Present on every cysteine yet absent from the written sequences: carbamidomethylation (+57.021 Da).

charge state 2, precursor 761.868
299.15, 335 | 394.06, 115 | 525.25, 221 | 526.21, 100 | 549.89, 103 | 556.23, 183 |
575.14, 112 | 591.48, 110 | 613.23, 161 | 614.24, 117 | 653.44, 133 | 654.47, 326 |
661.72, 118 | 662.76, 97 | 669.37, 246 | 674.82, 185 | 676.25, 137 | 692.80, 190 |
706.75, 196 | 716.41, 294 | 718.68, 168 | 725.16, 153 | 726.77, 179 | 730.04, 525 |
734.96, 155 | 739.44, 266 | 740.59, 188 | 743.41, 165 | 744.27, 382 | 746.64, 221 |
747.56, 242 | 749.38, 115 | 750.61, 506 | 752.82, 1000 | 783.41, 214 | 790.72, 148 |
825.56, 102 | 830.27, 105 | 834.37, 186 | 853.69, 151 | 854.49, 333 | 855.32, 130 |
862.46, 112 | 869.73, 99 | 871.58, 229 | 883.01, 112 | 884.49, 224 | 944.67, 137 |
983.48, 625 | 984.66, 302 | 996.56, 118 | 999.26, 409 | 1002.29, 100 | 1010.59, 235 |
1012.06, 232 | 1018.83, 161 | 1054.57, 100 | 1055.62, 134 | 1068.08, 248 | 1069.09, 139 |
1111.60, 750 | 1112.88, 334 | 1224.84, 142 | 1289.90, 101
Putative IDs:
- ANLIKEAEEMCSK, 99%
Modifications: only the fixed ones; Bond coverage: 7 of 12; From protein: N-alpha-acetyltransferase 15, NatA auxiliary subunit (Naa15, Q80UM3); Position in protein: 455-467; Species: Mus musculus
Peak assignments: 299.15 = b_3 | 525.25 = y_4 | 526.21 = y_4 isotope | 654.47 = y_5 | 669.37 = b_6 or y_11++ | 752.82 = precursor-H2O++ | 783.41 = y_6 | 854.49 = y_7 | 855.32 = y_7 isotope | 869.73 = b_8 | 983.48 = y_8 | 984.66 = y_8 isotope | 1111.60 = y_9 | 1224.84 = y_10

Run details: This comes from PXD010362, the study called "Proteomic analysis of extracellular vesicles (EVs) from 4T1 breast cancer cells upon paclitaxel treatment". Origin (species): Mus musculus. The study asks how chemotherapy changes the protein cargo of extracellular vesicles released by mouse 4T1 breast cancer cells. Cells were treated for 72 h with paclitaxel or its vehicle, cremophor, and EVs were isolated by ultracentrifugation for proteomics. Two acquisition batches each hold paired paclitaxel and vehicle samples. Sample conditions: strain: 4T1; material: extracellular vesicles; treatment: vehicle (cremophor); time: 72 h; medium: EV-depleted medium with 5% FBS. Instrument | LTQ Orbitrap Elite. Fragment tolerance: 0.5 m/z.